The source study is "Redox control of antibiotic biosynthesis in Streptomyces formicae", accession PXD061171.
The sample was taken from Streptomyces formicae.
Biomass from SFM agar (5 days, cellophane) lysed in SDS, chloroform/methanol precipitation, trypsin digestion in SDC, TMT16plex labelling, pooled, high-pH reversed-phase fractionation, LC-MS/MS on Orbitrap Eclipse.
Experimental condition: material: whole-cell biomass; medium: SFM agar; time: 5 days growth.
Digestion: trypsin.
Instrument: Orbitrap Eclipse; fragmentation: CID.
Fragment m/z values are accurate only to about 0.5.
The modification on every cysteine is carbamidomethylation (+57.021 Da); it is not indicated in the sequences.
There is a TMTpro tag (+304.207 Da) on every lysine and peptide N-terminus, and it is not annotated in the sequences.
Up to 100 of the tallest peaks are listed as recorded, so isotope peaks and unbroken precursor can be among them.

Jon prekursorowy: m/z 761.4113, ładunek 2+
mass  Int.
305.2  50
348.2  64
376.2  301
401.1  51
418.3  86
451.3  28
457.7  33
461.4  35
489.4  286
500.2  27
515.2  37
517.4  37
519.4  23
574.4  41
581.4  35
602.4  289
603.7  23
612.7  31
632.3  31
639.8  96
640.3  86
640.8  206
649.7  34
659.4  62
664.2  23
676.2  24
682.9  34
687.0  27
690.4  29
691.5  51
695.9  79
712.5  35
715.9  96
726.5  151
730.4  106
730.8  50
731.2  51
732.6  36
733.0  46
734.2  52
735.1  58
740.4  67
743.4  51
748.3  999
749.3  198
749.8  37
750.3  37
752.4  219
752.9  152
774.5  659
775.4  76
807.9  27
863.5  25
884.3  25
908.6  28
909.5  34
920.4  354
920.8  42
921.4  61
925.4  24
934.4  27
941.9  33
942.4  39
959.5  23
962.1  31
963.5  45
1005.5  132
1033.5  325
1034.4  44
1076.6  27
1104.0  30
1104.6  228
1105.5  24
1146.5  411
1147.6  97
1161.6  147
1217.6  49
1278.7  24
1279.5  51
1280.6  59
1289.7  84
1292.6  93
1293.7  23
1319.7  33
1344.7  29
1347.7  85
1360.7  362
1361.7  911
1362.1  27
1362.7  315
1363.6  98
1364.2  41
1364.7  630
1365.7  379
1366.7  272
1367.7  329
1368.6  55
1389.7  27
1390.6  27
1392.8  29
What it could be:
#1 ALIGDCAVGWR (confident)
Molecular formula: C61[13C]7H109N17[15N]2O18S; Precursor error: -0.9 ppm; Bond coverage: 10 of 10; Protein's organism: Streptomyces formicae; Measured neutral mass: 1520.808 Da
Explained peaks:
  348.2 a1
  376.2 b1
  401.1 y3-NH3
  418.3 y3
  461.4 a2
  489.4 b2
  574.4 a3
  602.4 b3
  659.4 b4
  748.3 y6
  749.3 y6 iso1
  752.4 precursor-H2O++
  774.5 b5
  775.4 b5 iso1
  920.4 y8
  934.4 b6
  1005.5 b7
  1033.5 y9
  1034.4 y9 iso1
  1076.6 a8
  1104.6 b8
  1105.5 b8 iso1
  1146.5 y10
  1147.6 y10 iso1
  1161.6 b9
  1319.7 a10
  1347.7 b10